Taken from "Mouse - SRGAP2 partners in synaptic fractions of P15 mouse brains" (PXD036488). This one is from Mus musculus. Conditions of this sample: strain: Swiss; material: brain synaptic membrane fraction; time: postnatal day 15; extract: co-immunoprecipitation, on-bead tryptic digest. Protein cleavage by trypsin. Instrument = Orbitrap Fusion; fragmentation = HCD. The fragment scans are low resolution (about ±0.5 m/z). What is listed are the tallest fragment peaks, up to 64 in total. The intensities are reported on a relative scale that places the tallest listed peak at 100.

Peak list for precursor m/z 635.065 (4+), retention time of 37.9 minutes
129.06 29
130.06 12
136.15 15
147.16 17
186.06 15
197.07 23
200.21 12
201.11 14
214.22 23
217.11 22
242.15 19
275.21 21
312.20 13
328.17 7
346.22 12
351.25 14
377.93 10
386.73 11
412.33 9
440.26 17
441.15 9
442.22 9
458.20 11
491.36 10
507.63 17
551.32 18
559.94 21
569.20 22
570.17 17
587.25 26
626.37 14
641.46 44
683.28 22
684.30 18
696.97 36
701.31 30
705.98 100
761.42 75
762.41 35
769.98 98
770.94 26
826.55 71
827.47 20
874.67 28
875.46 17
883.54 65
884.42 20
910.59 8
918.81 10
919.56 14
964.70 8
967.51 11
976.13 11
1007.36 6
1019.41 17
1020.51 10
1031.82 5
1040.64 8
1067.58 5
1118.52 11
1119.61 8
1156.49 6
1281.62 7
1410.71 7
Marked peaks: 147.16 (y1+), 275.21 (y2+), 762.41 (y6+), 1019.41 (y8+), 1118.52 (y9+), 559.94 (y9++), 1281.62 (y10+), 641.46 (y10++), 1410.71 (y11+), 705.98 (y11++), 769.98 (y12++), 826.55 (y13++), 883.54 (y14++), 976.13 (y16++), 1040.64 (y17++), 242.15 (b2+), 458.20 (b4+), 587.25 (b5+), 701.31 (b6+), 1067.58 (b18++), 129.06 (y1-H2O+), 696.97 (y11-H2O++), 874.67 (y14-H2O++), 312.20 (b3-NH3+), 440.26 (b4-H2O+), 569.20 (b5-H2O+), 683.28 (b6-H2O+), 214.22 (a2+), 136.15 (immonium Y), 1020.51 (y8+ 13C), 1119.61 (y9+ 13C)
Candidates, best first:
1. QLSEENANLQEYVEKETQEKK (confidence 99%)
Modifications: none
Chemical formula: C107H173N29O42
Intensity explained: 63%
Backbone bonds with an ion: 15 of 20
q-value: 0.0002
From protein: Microtubule-associated tumor suppressor candidate 2 homolog (Mtus2, Q3UHD3)
Location: 1284-1304
Precursor neutral mass: 2536.231 Da